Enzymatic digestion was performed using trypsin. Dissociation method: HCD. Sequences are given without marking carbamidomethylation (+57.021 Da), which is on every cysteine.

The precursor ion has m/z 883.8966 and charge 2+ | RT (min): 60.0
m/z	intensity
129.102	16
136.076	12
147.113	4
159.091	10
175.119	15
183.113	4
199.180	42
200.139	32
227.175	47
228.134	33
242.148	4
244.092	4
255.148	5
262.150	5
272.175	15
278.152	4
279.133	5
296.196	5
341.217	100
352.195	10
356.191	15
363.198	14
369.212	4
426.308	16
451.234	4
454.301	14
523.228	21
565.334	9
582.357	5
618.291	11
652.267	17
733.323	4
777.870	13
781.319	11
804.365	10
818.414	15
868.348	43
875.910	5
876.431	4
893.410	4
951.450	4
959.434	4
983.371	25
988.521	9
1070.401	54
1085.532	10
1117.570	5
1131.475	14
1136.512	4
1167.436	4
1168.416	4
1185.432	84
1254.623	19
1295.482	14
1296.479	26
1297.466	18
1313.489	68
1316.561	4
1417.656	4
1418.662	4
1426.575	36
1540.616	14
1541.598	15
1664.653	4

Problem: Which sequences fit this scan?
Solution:
1. LLNLQDSDSEECTSR, probability 99%

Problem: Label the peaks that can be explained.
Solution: 175.119: y1; 262.150: y2; 363.198: y3; 523.228: y4; 652.267: y5; 781.319: y6; 868.348: y7; 983.371: y8; 1070.401: y9; 1185.432: y10; 1313.489: y11; 1426.575: y12; 1540.616: y13; 227.175: b2; 341.217: b3; 454.301: b4; 582.357: b5; 1168.416: y10-17; 1295.482: y11-18; 565.334: b5-17; 199.180: a2; 426.308: a4; 200.139: int(LN-28); 228.134: int(LN); 242.148: int(LQ); 244.092: int(QD); 356.191: int(NLQ)

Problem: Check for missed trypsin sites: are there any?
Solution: No, none.

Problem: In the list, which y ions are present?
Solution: y1, y2, y3, y4, y5, y6, y7, y8, y9, y10, y11, y12 and y13.

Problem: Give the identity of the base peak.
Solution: That peak, m/z 341.217, is b3: the first 3 residues (LLN), charge 1+.

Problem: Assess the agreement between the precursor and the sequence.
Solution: The calculated m/z is 883.8967, so the error is -0.1 ppm.